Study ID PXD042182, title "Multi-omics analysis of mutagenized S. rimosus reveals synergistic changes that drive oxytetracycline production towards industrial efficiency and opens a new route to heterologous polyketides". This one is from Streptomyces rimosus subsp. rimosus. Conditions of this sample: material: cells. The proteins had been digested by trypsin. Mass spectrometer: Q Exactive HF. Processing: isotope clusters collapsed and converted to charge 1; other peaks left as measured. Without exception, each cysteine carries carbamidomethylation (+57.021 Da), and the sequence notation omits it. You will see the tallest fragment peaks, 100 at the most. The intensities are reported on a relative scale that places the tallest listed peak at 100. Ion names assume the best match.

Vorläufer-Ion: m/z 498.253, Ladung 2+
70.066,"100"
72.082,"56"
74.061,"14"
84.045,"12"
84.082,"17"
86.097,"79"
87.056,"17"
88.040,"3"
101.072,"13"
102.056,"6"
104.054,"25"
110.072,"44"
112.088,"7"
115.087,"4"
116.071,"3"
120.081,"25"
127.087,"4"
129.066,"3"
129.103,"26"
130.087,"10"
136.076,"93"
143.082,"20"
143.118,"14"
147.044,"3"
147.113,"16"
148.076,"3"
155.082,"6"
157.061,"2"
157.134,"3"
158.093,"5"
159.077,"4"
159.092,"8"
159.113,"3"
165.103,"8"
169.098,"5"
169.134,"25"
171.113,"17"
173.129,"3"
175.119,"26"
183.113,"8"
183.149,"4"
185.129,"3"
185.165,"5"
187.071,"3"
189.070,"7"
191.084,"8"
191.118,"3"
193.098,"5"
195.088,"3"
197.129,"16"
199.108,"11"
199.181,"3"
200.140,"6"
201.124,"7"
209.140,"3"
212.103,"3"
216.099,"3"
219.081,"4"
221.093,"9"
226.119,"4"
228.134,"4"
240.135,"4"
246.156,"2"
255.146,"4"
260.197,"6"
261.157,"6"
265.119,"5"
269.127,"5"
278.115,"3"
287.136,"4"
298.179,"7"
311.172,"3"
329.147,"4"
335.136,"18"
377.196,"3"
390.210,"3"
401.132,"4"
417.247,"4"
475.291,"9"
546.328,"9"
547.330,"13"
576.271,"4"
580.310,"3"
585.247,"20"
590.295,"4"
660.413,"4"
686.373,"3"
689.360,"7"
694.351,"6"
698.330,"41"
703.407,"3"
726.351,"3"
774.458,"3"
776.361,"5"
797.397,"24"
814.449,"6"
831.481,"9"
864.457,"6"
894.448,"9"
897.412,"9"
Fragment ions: y1+ 147.113 | y2+ 261.157 | y4+ 417.247 | y5+ 580.310 | y6+ 694.351 | y8+ 864.457 | b2+ 189.070 | y1-H2O+ 129.103 | y1-NH3+ 130.087 | internal-NYG 335.136 | immonium V 72.082 | immonium K-NH3 84.082 | immonium L/I 86.097 | immonium N 87.056 | immonium M 104.054 | immonium Y 136.076
Proposed sequence: MGINYGVNK - 80%; other - 20%
Precursor neutral mass: 994.491 Da
Likely co-fragmented peptide: TPVLSCYR/2 at m/z 498.25, with y1+ 175.119 | b2+ 199.108 | b3+ 298.179 | y4+ 585.247 | y5+ 698.330 | y6+ 797.397 | y7+ 894.448